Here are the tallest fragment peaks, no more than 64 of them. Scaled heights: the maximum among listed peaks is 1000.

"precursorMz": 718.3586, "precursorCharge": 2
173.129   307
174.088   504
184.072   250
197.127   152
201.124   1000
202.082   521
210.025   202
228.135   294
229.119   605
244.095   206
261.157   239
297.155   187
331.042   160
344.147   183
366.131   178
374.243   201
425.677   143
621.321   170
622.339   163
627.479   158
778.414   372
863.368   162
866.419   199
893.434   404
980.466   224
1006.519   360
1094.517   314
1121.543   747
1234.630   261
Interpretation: NSIDLDFDQQIK
How sure: 0.90
Mods: none
Molecular formula: C62H98N16O23
Precursor error: +2.5 ppm
Matched intensity: 67%
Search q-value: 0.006
Residues the ladder does not order: N1-S2, F7-K12
Explained peaks: int. SI-CO at 173.129 | a2 at 174.088 | b2-H2O at 184.072 | int. SI at 201.124 | b2 at 202.082 | int. ID at 229.119 | int. DQ at 244.095 | b3-H2O at 297.155 | int. DLD at 344.147 | y6 at 778.414 | y7 at 893.434 | y8 at 1006.519 | y9 at 1121.543 | y10 at 1234.630

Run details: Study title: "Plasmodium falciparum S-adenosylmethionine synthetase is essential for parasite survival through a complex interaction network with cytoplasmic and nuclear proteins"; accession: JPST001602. Sample conditions: organism: Plasmodium falciparum; strain: NF54; extract: streptavidin pull-down of biotinylated proteins; method: nanoLC-MS/MS Orbitrap Exploris 480 DDA positive mode. Digestion: trypsin. Peptide fragmentation: HCD.